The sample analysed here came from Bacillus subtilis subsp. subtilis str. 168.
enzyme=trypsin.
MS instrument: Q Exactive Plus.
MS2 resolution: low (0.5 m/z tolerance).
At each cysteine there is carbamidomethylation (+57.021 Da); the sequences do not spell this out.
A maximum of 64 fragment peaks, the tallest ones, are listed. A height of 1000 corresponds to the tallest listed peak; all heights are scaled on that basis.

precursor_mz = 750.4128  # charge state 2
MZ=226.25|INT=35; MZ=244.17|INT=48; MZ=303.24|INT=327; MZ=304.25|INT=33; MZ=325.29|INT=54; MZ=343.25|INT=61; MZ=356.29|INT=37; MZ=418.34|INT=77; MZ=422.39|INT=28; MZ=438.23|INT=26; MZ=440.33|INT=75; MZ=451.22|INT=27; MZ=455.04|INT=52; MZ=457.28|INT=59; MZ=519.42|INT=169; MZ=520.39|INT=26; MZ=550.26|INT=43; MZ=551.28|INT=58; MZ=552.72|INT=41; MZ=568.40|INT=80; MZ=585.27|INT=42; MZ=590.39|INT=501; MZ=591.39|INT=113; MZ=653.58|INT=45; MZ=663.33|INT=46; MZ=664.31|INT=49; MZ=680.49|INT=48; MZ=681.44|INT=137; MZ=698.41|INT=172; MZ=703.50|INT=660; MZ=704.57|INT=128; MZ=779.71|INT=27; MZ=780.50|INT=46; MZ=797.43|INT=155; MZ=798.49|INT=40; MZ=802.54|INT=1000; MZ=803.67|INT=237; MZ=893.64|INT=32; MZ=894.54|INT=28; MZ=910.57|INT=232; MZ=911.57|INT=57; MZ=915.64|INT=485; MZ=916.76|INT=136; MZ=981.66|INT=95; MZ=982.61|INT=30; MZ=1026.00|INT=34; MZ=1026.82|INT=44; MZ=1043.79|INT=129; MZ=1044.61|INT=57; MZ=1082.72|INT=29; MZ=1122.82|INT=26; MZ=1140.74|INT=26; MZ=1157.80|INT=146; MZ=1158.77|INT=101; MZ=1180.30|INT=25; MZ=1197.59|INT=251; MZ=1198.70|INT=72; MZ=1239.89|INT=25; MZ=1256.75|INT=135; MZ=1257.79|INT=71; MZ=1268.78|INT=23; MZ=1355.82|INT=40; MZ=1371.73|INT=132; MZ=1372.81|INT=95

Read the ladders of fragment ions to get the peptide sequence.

Given a precursor m/z of 750.4128 and a charge of 2+, the neutral mass equals 1498.811 Da.

The y series is read from the C-terminus and starts from water plus a proton (19.018):
y? 303.24: +284.22 = a mass that would fit F + H, or H + M(+15.99), or K/Q + R
y? 418.34: +115.10 = D
y? 519.42: +101.08 = T
y? 590.39: +70.97 = A
y? 703.50: +113.11 = L/I
y? 802.54: +99.04 = V
y? 915.64: +113.10 = L/I
y? 1043.79: +128.15 = K/Q
y? 1157.80: +114.01 = N
y? 1256.75: +98.95 = V
y? 1371.73: +114.98 = D
Between the last y ion and the whole peptide (MH+): 128.09 = K/Q

b series, N-terminal end first, starting from the mass of a proton (1.007):
b2 244.17: +243.16 = a mass that would fit D + K/Q, or E + N, or G + W, or R + S
b3 343.25: +99.08 = V
b4 457.28: +114.03 = N
b5 585.27: +127.99 = K/Q
b6 698.41: +113.14 = L/I
b7 797.43: +99.02 = V
b8 910.57: +113.14 = L/I
b9 981.66: +71.09 = A
b10 1082.72: +101.06 = T
b11 1197.59: +114.87 = D
b12 1268.78: +71.19 = A
Remaining mass between the last b ion and MH+ - H2O: 213.03 = a mass that would fit G + R, or N + V

Together the steps give (K/Q)DVN(K/Q)LVLATDA{213.03}, with each open stretch written as its mass. Each L may be isoleucine.

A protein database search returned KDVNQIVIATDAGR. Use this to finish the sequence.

213.03 = GR (calculated 213.123)
Peptide mass: 1498.810 Da (calculated).

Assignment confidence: 99%
Annotated peaks: 802.54 y8; 703.50 y7; 590.39 y6; 915.64 y9; 303.24 y3; 1197.59 b11; 803.67 y8 isotope; 910.57 b8; 698.41 b6; 519.42 y5; 797.43 b7; 1157.80 y11; 681.44 b6-NH3; 916.76 y9 isotope; 1256.75 y12; 1371.73 y13; 1043.79 y10; 704.57 y7 isotope; 591.39 y6 isotope; 1158.77 y11 isotope; 1372.81 y13 isotope; 981.66 b9; 568.40 b5-NH3; 418.34 y4; 440.33 b4-NH3; 1198.70 b11 isotope; 1257.79 y12 isotope; 343.25 b3; 457.28 b4; 1044.61 y10 isotope; 911.57 b8 isotope; 325.29 b3-H2O; 244.17 b2; 680.49 b6-H2O; 780.50 b7-NH3; 585.27 b5; 798.49 b7 isotope; 226.25 b2-H2O; 893.64 b8-NH3; 982.61 b9 isotope; 1082.72 b10; 1140.74 y11-NH3; 520.39 y5 isotope; 1239.89 y12-NH3; 1268.78 b12